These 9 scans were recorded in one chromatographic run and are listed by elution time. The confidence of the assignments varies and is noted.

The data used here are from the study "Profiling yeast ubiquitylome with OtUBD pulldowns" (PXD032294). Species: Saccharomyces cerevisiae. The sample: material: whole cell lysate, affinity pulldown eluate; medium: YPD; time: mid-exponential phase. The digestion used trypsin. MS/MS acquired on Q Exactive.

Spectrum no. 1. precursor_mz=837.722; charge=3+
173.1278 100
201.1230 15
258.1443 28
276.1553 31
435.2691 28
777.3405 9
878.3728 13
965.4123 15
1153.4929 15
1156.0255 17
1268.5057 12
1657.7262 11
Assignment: SLSTPQREESKDSTSTGNQSN[+0.9840]EK - favoured, 80%; alternatively SLSTPQREESKDSTSTGN[+0.9840]QSNEK - outside chance, 5%
Too few site-determining ions to place the modification firmly.
Neutral mass: 2510.144 Da
Ion assignments for the first candidate: a_2 = 173.13, b_2 = 201.12, y_2-H2O = 258.14, y_2 = 276.16, y_7 = 777.34, y_8 = 878.37, y_9 = 965.41, y_11 = 1153.49, y_21 2+ = 1156.03, y_12 = 1268.51

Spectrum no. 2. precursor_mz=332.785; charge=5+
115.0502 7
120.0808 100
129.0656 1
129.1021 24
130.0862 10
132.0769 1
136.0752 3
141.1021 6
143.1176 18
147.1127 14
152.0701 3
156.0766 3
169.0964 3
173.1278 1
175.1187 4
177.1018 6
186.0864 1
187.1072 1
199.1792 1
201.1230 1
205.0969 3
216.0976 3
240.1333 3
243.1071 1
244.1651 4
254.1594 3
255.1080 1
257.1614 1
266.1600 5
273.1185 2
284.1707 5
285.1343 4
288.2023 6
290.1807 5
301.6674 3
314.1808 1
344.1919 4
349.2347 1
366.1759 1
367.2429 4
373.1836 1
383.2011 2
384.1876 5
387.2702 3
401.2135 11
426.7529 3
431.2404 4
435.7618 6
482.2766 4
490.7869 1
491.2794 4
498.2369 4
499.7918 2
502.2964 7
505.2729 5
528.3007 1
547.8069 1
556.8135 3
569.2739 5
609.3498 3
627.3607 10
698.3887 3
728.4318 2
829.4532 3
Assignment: KQSGFGGQTK[+14.0157]PVFHK - probable, 90%
Molecular formula: C76H118N22O20
Bond coverage: 11 of 14
Neutral mass: 1658.889 Da
Ion assignments: int(GG) = 115.05, b_2-H2O 2+ = 120.08, y_1-H2O = 129.10, y_1-NH3 = 130.09, y_1 = 147.11, int(GF-CO) = 177.10, int(GQ) = 186.09, int(GF) = 205.10, int(QS) = 216.10, b_2-NH3 = 240.13, int(GGQ) = 243.11, int(TK[+14.0157]) = 244.17, int(QSG-H2O) = 255.11, b_2 = 257.16, y_2-H2O = 266.16, int(QSG) = 273.12, y_2 = 284.17, int(FH) = 285.13, y_5 2+ = 314.18, b_3 = 344.19, b_4-H2O = 383.20, b_4-NH3 = 384.19, b_4 = 401.21, y_7-H2O 2+ = 426.75, y_3 = 431.24, y_7 2+ = 435.76, y_8-H2O 2+ = 490.79, y_8-NH3 2+ = 491.28, y_8 2+ = 499.79, b_14 3+ = 505.27, y_9 2+ = 528.30, y_10-H2O 2+ = 547.81, y_10 2+ = 556.81, y_5 = 627.36

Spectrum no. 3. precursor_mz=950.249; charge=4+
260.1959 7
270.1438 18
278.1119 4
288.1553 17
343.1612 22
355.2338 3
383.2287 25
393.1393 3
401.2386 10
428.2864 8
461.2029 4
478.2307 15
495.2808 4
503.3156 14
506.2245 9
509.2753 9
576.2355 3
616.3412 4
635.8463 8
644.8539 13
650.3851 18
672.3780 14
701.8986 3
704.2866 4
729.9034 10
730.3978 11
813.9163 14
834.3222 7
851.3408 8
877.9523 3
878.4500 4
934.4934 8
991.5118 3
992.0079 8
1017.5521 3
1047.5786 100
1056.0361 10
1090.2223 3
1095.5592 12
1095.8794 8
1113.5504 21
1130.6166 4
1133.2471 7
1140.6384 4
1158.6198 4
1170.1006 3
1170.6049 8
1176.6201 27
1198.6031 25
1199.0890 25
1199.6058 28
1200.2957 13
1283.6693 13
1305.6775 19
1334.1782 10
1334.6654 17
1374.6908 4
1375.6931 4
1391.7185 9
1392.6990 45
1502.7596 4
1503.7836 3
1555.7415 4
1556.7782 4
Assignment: SLSLIAAHSHITGLGLDENLQPRPTSEGMVGQLQAR selected as M+1 - probable, 90%
Molecular formula: C162H270N50O53S
Bond coverage: 17 of 35
Neutral mass: 3796.967 Da (M+1 peak)
Ion assignments: b_3-H2O = 270.14, b_3 = 288.16, b_4-H2O = 383.23, b_4 = 401.24, b_10 2+ = 509.28, b_12 2+ = 616.34, b_13-H2O 2+ = 635.85, b_13 2+ = 644.85, y_6 = 672.38, b_15 2+ = 729.90, y_15 2+ = 813.92, y_16 2+ = 877.95, y_16 2+ isotope = 878.45, y_17 2+ = 934.49, y_18 2+ = 991.51, y_18 2+ isotope = 992.01, b_10 = 1017.55, y_19 2+ = 1056.04, y_20 2+ = 1113.55, b_11 = 1130.62, y_21 2+ = 1170.10, y_33 3+ = 1170.60, y_22 2+ = 1198.60, y_34 3+ = 1199.61, y_24 2+ = 1283.67, y_25 2+ = 1334.18, y_28 2+ = 1502.76

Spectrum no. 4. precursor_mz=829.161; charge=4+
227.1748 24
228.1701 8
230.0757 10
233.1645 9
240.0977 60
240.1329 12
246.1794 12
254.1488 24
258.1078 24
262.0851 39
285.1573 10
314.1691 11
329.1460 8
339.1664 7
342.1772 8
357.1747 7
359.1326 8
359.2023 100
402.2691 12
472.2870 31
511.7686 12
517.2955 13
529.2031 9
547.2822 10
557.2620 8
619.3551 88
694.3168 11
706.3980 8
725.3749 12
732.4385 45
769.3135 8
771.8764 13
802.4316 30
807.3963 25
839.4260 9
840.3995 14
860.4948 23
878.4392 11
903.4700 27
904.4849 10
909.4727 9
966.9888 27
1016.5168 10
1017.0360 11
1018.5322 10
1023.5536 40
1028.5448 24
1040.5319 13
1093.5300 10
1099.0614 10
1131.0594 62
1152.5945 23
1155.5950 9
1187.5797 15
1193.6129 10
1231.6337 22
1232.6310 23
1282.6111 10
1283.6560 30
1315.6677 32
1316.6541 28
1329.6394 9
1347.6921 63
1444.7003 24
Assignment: NM[+15.9949]GNLLQDPKN[+0.9840]GDLVNKEYEYQIFIPSR selected as M+1 - favoured, 75%; alternatively NM[+15.9949]GNLLQDPKNGDLVN[+0.9840]KEYEYQIFIPSR selected as M+1 - outside chance, 10%
Neutral mass: 3312.615 Da (M+1 peak)
Ion assignments for the first candidate: b_2 = 262.09, y_3-NH3 = 342.18, int(LQD) = 357.17, y_3 = 359.20, y_4 = 472.29, b_5-NH3 = 529.20, y_5 = 619.36, y_6 = 732.44, y_7 = 860.49, y_8 = 1023.55, y_18 2+ = 1093.53, y_9 = 1152.59, y_10 = 1315.67, y_11 = 1444.70

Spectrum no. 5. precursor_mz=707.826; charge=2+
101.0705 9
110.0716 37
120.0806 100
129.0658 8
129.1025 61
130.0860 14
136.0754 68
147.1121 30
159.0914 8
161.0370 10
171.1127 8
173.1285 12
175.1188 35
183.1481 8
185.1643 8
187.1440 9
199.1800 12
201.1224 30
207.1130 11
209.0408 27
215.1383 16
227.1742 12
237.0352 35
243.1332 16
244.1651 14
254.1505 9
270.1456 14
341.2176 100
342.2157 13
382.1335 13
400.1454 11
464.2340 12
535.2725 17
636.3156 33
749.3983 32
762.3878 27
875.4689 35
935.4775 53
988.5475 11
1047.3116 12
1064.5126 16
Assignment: SC[+45.9877]LEWLTASTEK selected as M+1 - secure, 99%
Molecular formula: C60H96N14O21S2
Bond coverage: 8 of 11
Neutral mass: 1413.637 Da (M+1 peak)
Ion assignments: y_1-H2O = 129.10, y_1-NH3 = 130.09, y_1 = 147.11, imm W = 159.09, a_2 = 209.04, b_2 = 237.04, y_4 = 464.23, y_5 = 535.27, y_6 = 636.32, y_7 = 749.40, y_8 = 935.48, y_9 = 1064.51

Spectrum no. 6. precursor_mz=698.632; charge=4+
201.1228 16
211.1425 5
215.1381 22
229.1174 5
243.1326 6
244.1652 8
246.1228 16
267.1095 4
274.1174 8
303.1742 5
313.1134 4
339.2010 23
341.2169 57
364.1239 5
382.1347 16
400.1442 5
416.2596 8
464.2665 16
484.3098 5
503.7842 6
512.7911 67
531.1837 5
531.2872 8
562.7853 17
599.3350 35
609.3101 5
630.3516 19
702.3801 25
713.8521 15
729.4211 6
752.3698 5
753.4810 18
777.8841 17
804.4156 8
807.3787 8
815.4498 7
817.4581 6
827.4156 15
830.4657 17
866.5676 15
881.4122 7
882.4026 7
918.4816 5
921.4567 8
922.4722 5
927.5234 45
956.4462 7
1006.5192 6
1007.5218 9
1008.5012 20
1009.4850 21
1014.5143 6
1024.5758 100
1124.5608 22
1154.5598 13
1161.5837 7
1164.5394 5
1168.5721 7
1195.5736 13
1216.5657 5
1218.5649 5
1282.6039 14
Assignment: KLELDPNC[+45.9877]KEPLQVLPPTVVDQIR selected as M+1 - secure, 99%
Molecular formula: C123H208N32O37S2
Bond coverage: 13 of 23
Neutral mass: 2790.499 Da (M+1 peak)
Ion assignments: int(TV) = 201.12, int(PL) = 211.14, int(LE-CO) = 215.14, int(LD) = 229.12, int(LE) = 243.13, int(PLQ) = 339.20, int(LQV) = 341.22, y_3 = 416.26, y_8 2+ = 464.27, b_4 = 484.31, y_9-H2O 2+ = 503.78, y_9 2+ = 512.79, y_4 = 531.29, b_5 = 599.34, y_5 = 630.35, b_12 2+ = 713.85, y_6 = 729.42, b_13 2+ = 777.88, b_14 2+ = 827.42, y_7 = 830.47, y_8 = 927.52, y_9 = 1024.58, b_10 = 1216.57

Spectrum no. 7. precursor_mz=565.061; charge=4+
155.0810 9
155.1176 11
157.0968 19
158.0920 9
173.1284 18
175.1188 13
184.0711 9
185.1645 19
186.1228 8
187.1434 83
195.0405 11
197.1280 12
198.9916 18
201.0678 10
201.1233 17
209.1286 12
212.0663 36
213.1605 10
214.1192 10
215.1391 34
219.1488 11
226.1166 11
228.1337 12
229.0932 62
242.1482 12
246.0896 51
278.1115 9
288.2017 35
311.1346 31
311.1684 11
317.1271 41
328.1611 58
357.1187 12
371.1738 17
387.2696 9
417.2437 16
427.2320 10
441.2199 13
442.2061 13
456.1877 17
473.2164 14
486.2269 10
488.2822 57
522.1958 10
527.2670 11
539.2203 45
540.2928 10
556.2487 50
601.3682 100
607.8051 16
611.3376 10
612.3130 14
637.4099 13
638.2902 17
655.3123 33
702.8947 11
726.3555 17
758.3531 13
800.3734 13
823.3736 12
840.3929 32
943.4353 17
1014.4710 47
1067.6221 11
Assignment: LSYHKDDLIEIQSILAELR selected as M+1 - probable, 90%
Molecular formula: C101H166N26O32
Bond coverage: 7 of 18
Neutral mass: 2256.215 Da (M+1 peak)
Ion assignments: y_1-NH3 = 158.09, a_2 = 173.13, y_1 = 175.12, b_2 = 201.12, y_3 2+ = 209.13, y_2 = 288.20, y_3 = 417.24, y_4 = 488.28, y_5 = 601.37, b_10 2+ = 607.81, b_5-H2O = 611.34, b_5-NH3 = 612.31, b_6-H2O = 726.36

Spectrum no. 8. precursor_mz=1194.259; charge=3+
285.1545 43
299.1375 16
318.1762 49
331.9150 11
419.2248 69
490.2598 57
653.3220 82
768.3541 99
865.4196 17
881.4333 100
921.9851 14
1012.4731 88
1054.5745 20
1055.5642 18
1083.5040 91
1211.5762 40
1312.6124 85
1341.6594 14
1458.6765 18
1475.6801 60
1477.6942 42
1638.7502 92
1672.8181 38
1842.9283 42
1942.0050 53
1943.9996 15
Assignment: GLNWGGSLIRPEATGYGLVYYTQAMIDYATNGK selected as M+1 - secure, 99%
Molecular formula: C162H243N41O49S
Bond coverage: 18 of 32
Neutral mass: 3579.755 Da (M+1 peak)
Ion assignments: b_3 = 285.15, y_3 = 318.18, y_4 = 419.22, y_5 = 490.26, y_6 = 653.32, y_7 = 768.35, b_17 2+ = 865.42, y_8 = 881.43, b_18 2+ = 921.99, y_9 = 1012.47, b_10 = 1054.57, y_10 = 1083.50, y_11 = 1211.58, y_12 = 1312.61, y_24 2+ = 1341.66, y_13-NH3 = 1458.68, y_13 = 1475.68, y_14 = 1638.75, b_16 = 1672.82, b_18 = 1842.93, b_19 = 1942.01

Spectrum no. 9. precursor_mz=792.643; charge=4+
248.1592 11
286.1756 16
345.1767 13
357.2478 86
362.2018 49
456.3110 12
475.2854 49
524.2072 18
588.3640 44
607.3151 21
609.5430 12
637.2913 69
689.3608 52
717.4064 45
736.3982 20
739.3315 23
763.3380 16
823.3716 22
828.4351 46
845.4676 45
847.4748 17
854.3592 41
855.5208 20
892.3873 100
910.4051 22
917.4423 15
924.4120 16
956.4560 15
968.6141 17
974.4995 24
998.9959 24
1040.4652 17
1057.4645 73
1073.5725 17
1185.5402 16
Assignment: HQEELWSFIADSLKDFM[+15.9949]VEQELLNTK selected as M+1 - secure, 99%
Molecular formula: C142H216N34O46S
Bond coverage: 14 of 25
Neutral mass: 3166.543 Da (M+1 peak)
Ion assignments: y_2 = 248.16, y_5-NH3 2+ = 286.18, y_3-NH3 = 345.18, y_3 = 362.20, y_4 = 475.29, b_4 = 524.21, y_5 = 588.36, b_5 = 637.29, y_6 = 717.41, b_6 = 823.37, y_7-NH3 = 828.44, y_7 = 845.47, b_7-H2O = 892.39, b_7 = 910.41, y_8 = 974.50, y_17 2+ = 999.00, b_8 = 1057.46, y_9 = 1073.57